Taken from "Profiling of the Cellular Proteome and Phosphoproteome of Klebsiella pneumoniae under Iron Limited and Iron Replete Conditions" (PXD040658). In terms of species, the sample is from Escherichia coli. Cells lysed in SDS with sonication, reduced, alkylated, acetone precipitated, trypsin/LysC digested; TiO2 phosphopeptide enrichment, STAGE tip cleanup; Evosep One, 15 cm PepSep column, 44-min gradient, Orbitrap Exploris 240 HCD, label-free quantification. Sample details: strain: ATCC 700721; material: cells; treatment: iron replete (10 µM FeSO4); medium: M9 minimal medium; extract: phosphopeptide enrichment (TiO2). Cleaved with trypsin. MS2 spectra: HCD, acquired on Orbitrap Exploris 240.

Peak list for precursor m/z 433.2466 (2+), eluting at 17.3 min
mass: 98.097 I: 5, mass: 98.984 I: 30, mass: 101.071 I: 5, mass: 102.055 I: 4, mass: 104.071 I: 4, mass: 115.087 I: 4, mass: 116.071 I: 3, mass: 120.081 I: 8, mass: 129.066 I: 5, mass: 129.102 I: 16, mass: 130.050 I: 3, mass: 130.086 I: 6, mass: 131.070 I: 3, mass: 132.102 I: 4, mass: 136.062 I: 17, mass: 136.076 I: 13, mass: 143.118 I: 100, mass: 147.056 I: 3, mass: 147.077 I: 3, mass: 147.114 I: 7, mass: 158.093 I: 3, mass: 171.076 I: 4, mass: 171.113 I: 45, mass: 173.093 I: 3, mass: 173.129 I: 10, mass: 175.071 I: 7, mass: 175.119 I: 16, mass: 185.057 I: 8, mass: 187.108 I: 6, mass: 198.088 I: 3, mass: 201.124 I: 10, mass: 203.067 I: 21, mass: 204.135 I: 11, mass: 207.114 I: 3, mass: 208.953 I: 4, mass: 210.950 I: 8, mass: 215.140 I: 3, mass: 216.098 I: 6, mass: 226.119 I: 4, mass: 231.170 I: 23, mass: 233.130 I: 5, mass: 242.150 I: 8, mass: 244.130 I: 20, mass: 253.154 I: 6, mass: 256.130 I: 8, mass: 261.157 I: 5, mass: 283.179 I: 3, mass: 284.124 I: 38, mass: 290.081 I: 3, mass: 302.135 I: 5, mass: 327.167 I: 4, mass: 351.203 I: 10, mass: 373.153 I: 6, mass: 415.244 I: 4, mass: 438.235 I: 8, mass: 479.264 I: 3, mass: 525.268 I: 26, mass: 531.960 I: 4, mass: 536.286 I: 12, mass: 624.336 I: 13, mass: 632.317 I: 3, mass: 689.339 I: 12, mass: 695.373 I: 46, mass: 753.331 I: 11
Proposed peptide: AVAVSSFGK, probability 90%
PTMs: none
Molecular formula: C39H64N10O12
Monoisotopic mass: 864.4705 Da
Precursor error: +9.4 ppm
Explained intensity: 45%
Source protein: Methionine aminotransferase (ybdL, P77806)
Taxon: Escherichia coli
Precursor neutral mass: 864.479 Da
Annotated peaks: {"imm. F": 120.081, "y1-H2O+": 129.102, "y1-NH3+": 130.086, "a2+": 143.118, "SS-CO internal": 147.077, "y1+": 147.114, "b2+": 171.113, "SS internal": 175.071, "y2-NH3+": 187.108, "y2+": 204.135, "b3+": 242.150, "y3+": 351.203, "y4+": 438.235, "y5+": 525.268, "y6+": 624.336, "y7+": 695.373}